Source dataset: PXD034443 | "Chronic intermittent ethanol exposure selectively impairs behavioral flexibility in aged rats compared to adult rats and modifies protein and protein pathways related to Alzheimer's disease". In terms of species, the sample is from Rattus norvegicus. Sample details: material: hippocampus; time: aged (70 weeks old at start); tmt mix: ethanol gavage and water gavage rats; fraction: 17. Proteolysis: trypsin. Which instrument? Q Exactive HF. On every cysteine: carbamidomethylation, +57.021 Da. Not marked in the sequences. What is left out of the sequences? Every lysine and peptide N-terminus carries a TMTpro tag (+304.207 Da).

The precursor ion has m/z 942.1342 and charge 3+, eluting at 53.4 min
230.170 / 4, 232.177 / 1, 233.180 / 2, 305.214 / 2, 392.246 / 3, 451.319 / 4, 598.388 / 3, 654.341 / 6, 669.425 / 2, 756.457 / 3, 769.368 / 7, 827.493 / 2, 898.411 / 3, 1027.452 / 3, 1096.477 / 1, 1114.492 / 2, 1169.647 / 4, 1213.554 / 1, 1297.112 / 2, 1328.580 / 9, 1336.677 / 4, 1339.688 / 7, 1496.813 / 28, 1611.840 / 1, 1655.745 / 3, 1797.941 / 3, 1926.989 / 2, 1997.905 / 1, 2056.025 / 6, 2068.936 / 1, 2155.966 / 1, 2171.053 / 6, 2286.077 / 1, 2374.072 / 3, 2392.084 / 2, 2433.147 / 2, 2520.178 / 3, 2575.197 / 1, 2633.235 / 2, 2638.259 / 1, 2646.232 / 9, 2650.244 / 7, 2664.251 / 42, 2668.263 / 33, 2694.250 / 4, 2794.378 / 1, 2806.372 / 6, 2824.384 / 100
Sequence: SFDDEESVDGNRPSSAASAFK
Estimated confidence: 0.99
Molecular formula: C108[13C]14H188N28[15N]4O44; Theoretical neutral mass: 2823.3808 Da; Matched intensity: 62%; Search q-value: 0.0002; Neutral mass: 2823.381 Da; Residues whose order the peaks leave open: G10-R12, P13-A16
Peak annotations: y1 (451.319); y2 (598.388); y3 (669.425); y4 (756.457); y5 (827.493); y9 (1169.647); y12 (1496.813); y13 (1611.840); y15 (1797.941); y16 (1926.989); y17 (2056.025); y18 (2171.053); y19 (2286.077); y20 (2433.147); b1 (392.246); b3 (654.341); b4 (769.368); b5 (898.411); b6 (1027.452); b7 (1114.492); b8 (1213.554); b9 (1328.580); b12 (1655.745); b16 (1997.905); b17 (2068.936); b18 (2155.966); b20 (2374.072); b7-H2O (1096.477); parent (2824.384); whole tag (305.214)